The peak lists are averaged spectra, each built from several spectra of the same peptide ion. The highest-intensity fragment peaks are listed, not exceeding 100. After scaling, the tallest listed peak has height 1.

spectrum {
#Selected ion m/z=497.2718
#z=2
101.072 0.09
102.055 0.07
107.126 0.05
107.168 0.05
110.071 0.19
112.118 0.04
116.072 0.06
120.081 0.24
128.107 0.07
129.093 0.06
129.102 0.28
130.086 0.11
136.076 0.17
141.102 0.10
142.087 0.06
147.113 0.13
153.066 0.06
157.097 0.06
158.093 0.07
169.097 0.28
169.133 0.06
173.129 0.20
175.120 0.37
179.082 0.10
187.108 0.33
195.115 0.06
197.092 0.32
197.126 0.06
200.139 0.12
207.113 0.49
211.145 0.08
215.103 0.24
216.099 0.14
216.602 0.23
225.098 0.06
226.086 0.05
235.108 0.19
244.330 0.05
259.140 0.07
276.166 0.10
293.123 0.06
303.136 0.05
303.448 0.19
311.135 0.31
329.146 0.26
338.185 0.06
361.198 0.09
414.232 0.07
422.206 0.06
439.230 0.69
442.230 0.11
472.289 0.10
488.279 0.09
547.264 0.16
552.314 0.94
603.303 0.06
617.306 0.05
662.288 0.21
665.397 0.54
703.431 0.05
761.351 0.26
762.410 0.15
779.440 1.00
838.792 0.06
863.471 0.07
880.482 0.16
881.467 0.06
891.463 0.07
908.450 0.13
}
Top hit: (+42.01)-ATNLLYTR (confidence 0.99)
Modified residues: acetylation on the N-terminus
Cleavages seen: 7 of 7
Protein's organism: Escherichia coli
Order not shown by the fragments: none
Assignments: 136.076 immonium Y | 158.093 y1-NH3 | 175.120 y1 | 187.108 a2 | 197.092 b2-H2O | 215.103 b2 | 216.099 internal TN | 259.140 y2-NH3 | 276.166 y2 | 311.135 b3-H2O | 329.146 b3 | 414.232 a4 | 422.206 y3-NH3 | 439.230 y3 | 442.230 b4 | 552.314 y4 | 665.397 y5 | 762.410 y6-NH3 | 779.440 y6 | 880.482 y7

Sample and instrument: Taxonomy: Escherichia coli. The fragmentation method was HCD.